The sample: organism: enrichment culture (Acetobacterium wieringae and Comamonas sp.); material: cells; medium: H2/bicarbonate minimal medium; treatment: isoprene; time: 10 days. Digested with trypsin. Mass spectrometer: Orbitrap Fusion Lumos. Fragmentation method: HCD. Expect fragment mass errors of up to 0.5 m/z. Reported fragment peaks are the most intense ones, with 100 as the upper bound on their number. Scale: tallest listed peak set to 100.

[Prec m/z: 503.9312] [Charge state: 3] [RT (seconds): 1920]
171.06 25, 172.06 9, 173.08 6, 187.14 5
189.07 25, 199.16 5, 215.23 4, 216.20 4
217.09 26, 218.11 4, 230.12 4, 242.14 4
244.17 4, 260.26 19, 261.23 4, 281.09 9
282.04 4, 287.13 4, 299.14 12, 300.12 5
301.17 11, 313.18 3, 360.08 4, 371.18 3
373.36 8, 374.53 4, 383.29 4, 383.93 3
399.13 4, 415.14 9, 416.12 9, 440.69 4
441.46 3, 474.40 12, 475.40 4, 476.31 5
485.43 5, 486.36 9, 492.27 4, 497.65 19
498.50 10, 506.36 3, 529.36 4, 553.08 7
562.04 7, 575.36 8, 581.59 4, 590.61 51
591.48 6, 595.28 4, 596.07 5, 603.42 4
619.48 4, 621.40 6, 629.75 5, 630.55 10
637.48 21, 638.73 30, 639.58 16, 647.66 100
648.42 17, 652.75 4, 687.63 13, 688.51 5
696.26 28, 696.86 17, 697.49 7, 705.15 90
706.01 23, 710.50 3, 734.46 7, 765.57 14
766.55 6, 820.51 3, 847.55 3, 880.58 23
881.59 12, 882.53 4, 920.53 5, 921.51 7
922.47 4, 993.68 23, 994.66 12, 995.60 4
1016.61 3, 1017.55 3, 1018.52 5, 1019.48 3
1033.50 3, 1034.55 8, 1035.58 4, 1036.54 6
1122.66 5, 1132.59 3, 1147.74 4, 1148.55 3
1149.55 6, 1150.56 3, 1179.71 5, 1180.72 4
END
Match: TDNGELDKYTLLK
How sure: 0.99
Close rivals: none found
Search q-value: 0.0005
Labelled peaks: a2 at 189.07, b2-H2O at 199.16, b2 at 217.09, y2 at 260.26, b3-H2O at 313.18, b4-NH3 at 371.18, y3 at 373.36, y6++ at 383.29, y4 at 474.40, y4 isotope at 475.40, y8++ at 497.65, y9++ at 562.04, y10++ at 590.61, y5-H2O at 619.48, y5 at 637.48, y11++ at 647.66, y12++ at 705.15, y6 at 765.57, y6 isotope at 766.55, y7 at 880.58, y7 isotope at 881.59, y8 at 993.68, y8 isotope at 994.66, b9-H2O at 1018.52, b9 at 1036.54, y9 at 1122.66, y10 at 1179.71, y10 isotope at 1180.72